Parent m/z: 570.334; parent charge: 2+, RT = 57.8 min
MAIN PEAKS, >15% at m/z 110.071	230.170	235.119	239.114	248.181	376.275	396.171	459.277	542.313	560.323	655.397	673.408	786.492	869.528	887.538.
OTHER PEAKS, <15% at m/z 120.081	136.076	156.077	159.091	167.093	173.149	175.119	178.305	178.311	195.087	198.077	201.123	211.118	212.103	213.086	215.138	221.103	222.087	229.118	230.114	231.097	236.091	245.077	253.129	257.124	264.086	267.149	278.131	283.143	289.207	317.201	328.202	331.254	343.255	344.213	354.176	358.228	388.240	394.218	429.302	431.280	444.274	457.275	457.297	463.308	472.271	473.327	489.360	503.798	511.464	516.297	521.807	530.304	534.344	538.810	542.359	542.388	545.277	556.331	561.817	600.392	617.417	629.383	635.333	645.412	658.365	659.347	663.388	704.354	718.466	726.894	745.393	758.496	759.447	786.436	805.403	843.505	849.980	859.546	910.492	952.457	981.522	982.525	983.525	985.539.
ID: [TMT6plex]-SAATLITHP
Estimated probability: 99%
Alternatives: none
Mods: a TMT 6/10/11-plex tag on the N-terminus
Elemental formula: C48[13C]4H87N12[15N]O15
Calculated monoisotopic mass: 1138.6549 Da
Bond coverage: 7 of 8
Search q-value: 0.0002
Species: Mus musculus
Observed mass: 1138.653 Da
Stretches of unproven order: H8-P9
Annotation: 253.13 (y2 +HP), 354.18 (y3 +T), 317.20 (b1 +[TMT6plex]-S), 388.24 (b2 +A), 459.28 (b3 +A), 560.32 (b4 +T), 673.41 (b5 +L), 786.49 (b6 +I), 887.54 (b7 +T), 235.12 (y2-18), 663.39 (y6-18), 542.31 (b4-18), 655.40 (b5-18), 869.53 (b7-18), 503.80 (b8-18^2), 289.21 (a1), 431.28 (a3), 645.41 (a5), 758.50 (a6), 859.55 (a7), 561.82 (parent-17^2), 211.12 (TH-28 internal), 215.14 (TL internal), 221.10 (TH-18 internal), 239.11 (TH internal), 110.07 (Imm-H), 230.17 (cleaved tag)

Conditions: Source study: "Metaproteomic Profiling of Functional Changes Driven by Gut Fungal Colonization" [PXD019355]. Source organism: Mus musculus. The sample: material: jejunal tissue. Enzymatic digestion was performed using trypsin. MS/MS on Orbitrap Fusion Lumos, fragmentation by HCD.